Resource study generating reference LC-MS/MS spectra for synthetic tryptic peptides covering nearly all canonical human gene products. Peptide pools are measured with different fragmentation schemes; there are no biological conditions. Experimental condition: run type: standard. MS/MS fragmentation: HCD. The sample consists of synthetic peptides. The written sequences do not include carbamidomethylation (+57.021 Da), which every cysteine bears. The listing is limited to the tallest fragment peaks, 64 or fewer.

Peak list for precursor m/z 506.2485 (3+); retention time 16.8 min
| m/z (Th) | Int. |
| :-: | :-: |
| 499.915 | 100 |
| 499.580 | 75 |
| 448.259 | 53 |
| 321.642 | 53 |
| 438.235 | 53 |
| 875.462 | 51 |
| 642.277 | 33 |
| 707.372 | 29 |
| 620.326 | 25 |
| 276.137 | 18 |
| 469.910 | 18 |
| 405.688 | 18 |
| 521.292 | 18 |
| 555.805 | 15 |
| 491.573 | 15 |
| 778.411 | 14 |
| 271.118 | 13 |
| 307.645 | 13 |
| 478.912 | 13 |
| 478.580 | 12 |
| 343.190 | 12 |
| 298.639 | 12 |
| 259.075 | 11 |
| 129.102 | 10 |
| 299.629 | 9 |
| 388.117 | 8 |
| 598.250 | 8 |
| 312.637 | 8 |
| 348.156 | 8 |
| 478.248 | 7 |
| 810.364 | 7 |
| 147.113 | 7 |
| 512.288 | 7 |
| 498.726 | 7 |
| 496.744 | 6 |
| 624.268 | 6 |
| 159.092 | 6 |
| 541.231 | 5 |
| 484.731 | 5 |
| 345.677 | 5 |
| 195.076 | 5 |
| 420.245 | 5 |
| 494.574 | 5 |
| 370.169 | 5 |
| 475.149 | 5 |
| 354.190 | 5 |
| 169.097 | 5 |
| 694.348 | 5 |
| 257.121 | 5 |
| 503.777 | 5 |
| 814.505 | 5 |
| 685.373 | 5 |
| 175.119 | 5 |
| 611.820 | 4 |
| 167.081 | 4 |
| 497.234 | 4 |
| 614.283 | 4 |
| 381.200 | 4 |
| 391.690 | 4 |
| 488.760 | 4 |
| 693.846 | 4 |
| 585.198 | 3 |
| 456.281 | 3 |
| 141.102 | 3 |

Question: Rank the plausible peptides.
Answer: {"SRHCTPAWTTTAK": "99%"}

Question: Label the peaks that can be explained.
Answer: 129.102 is y1-18 | 147.113 is y1 | 159.092 is W immonium | 271.118 is b4^2+ | 312.637 is b5-18^2+ | 321.642 is b5^2+ | 345.677 is y6-17^2+ | 354.190 is y6^2+ | 370.169 is b6^2+ | 381.200 is b3 | 405.688 is b7^2+ | 420.245 is y4 | 438.235 is y8^2+ | 488.760 is y9^2+ | 498.726 is b8^2+ | 521.292 is y5 | 541.231 is b4 | 614.283 is a5 | 624.268 is b5-18 | 642.277 is b5 | 707.372 is y6 | 778.411 is y7 | 810.364 is b7 | 875.462 is y8

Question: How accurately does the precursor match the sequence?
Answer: The m/z should be 506.2490 in theory, so the error is -1.0 ppm.

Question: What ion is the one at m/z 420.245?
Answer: The peak at m/z 420.245 comes from y4, that is, the last 4 residues (TTAK), charge 1+.

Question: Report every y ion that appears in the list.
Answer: y1, y4, y5, y6, y7, y8 and y9.